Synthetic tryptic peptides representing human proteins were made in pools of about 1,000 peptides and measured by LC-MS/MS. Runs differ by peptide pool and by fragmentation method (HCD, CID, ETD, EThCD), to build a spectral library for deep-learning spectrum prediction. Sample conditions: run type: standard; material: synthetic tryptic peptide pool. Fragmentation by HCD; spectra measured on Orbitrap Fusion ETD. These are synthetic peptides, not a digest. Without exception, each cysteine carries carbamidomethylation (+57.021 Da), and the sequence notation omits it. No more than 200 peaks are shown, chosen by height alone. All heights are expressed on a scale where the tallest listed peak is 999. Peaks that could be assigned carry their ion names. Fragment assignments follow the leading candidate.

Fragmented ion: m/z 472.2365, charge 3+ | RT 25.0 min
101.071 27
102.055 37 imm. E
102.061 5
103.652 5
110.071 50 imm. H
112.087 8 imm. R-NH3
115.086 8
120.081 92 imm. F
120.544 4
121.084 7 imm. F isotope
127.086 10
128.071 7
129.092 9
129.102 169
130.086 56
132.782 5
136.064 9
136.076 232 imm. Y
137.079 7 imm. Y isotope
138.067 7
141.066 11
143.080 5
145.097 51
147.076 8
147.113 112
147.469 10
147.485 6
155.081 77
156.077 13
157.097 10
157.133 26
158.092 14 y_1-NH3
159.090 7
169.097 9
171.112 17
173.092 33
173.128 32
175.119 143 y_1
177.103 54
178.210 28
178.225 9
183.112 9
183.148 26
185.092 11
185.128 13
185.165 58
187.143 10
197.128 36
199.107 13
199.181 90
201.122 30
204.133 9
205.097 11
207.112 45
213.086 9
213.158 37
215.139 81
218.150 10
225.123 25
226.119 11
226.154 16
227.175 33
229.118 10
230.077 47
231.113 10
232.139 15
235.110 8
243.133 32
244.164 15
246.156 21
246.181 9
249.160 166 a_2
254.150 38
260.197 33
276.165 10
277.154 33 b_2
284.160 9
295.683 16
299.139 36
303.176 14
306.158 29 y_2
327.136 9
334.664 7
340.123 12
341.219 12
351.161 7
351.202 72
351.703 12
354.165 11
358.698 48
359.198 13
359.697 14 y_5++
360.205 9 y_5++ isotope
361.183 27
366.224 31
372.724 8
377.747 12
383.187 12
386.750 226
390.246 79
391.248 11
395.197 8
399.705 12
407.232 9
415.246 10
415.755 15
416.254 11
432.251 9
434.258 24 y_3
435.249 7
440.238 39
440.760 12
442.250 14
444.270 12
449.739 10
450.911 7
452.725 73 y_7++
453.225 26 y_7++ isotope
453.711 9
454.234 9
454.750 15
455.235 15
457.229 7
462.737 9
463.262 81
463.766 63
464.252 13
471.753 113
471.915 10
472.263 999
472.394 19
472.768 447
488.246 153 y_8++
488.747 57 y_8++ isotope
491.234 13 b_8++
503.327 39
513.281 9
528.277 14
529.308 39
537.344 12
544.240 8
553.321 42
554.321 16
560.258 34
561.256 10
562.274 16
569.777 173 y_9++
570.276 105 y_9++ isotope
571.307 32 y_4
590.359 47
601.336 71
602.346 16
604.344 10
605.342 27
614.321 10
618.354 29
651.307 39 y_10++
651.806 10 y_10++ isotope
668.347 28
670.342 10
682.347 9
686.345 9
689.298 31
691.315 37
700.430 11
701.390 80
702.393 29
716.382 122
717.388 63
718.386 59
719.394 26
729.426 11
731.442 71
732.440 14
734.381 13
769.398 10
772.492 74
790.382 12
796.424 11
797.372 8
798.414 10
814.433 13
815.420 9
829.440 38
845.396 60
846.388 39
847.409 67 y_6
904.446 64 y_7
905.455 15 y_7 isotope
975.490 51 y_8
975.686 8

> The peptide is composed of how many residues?
Residue count: 11.

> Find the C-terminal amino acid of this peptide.
It is arginine (R).

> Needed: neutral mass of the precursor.
Applying (m/z − 1.00728) × 3 yields 1413.688 Da.

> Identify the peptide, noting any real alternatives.
- LYYAGEFHKMR	99%

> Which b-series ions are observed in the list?
b2 and b8.

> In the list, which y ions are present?
y1, y2, y3, y4, y5, y6, y7, y8, y9 and y10.